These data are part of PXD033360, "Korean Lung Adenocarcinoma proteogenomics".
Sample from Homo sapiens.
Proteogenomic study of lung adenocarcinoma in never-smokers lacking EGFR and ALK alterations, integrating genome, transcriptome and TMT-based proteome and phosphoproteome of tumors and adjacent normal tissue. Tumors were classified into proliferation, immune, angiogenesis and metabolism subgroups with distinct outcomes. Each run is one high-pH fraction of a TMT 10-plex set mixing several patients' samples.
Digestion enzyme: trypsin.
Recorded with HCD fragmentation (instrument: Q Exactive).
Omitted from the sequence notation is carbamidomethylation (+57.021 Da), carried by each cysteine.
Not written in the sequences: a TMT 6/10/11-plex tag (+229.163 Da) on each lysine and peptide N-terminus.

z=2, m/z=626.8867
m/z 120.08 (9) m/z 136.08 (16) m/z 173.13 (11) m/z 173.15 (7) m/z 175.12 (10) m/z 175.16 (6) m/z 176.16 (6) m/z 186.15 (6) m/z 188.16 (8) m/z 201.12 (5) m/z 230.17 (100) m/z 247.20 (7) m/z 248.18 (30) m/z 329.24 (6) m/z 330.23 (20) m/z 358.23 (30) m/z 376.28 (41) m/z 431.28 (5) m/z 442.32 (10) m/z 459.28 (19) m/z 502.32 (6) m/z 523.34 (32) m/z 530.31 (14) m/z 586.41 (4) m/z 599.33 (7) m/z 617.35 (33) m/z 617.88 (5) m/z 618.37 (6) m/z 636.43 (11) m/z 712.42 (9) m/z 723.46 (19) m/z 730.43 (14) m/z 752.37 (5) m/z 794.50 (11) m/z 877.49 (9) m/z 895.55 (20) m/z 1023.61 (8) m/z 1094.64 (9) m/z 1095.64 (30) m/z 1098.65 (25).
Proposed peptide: QTASIFK 0.99
PTMs: only the fixed ones | Monoisotopic mass: 1251.7593 Da | Explained intensity: 69% | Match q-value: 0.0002 | Precursor neutral mass: 1251.759 Da | Residues the ladder does not order: none
Identified fragments:
120.08 → F immonium
173.13 → internal-SI-CO
201.12 → internal-SI
230.17 → cleaved tag
330.23 → a1
358.23 → b1
376.28 → y1
431.28 → a2
459.28 → b2
502.32 → a3
523.34 → y2
530.31 → b3
599.33 → b4-H2O
617.35 → b4
617.88 → precursor-H2O 2+
618.37 → precursor-NH3 2+
636.43 → y3
712.42 → b5-H2O
723.46 → y4
730.43 → b5
794.50 → y5
877.49 → b6
895.55 → y6